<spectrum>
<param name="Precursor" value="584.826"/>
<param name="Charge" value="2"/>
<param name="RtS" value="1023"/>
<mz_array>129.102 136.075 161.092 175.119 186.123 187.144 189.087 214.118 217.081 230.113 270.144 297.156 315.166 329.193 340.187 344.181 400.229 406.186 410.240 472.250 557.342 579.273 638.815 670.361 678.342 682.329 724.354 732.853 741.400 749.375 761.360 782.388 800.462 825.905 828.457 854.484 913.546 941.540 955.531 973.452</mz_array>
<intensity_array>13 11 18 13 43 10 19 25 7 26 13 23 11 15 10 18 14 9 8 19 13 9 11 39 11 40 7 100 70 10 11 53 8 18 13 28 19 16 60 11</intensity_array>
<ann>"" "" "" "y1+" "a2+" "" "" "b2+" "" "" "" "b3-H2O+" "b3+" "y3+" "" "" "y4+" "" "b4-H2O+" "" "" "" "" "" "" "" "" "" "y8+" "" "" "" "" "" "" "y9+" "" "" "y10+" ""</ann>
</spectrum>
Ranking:
  NVTIAGNVAPGR	99%
Species: Akkermansia muciniphila
Neutral mass: 1167.637 Da
Order not shown by the fragments: N1-V2, A5-V8, P10-G11

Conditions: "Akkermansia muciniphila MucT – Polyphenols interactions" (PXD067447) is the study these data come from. The biological source of the sample is Akkermansia muciniphila ATCC BAA-835. Recorded for this sample: strain: MucT (ATCC BAA-835); material: cells; medium: basal medium; treatment: vehicle control; time: 21 h. Digestion enzyme: trypsin. Fragmentation was carried out by HCD, with Orbitrap Exploris 480 as the instrument.